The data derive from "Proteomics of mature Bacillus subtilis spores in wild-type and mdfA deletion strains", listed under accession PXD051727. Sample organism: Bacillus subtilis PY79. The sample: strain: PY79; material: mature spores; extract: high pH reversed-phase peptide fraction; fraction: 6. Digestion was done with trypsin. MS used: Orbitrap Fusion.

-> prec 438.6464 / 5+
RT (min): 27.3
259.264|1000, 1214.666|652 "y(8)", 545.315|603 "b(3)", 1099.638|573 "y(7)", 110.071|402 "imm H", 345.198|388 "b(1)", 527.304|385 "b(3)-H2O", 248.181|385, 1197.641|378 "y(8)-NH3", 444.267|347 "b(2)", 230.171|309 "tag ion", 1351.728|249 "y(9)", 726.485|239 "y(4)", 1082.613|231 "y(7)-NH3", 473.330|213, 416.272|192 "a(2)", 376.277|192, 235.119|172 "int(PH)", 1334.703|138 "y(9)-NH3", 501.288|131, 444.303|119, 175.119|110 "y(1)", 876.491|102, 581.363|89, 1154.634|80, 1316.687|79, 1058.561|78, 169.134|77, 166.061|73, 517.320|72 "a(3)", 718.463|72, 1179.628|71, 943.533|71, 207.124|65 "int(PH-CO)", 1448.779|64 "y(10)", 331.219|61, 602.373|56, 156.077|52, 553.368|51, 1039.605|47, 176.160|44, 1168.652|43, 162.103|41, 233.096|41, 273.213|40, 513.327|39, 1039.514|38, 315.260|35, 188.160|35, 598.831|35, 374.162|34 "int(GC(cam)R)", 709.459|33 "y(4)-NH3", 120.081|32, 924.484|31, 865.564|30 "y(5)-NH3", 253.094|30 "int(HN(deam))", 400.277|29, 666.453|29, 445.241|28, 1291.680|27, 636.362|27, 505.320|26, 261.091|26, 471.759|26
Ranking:
* (tmt)-DVTPVPHN(deam)GC(cam)RPPK(tmt)R - 0.99
Formula: C89[13C]8H159N27[15N]2O26S
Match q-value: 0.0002
Species: Bacillus subtilis
Residues whose order the peaks leave open: P4-V5, G9-R11, P12-K14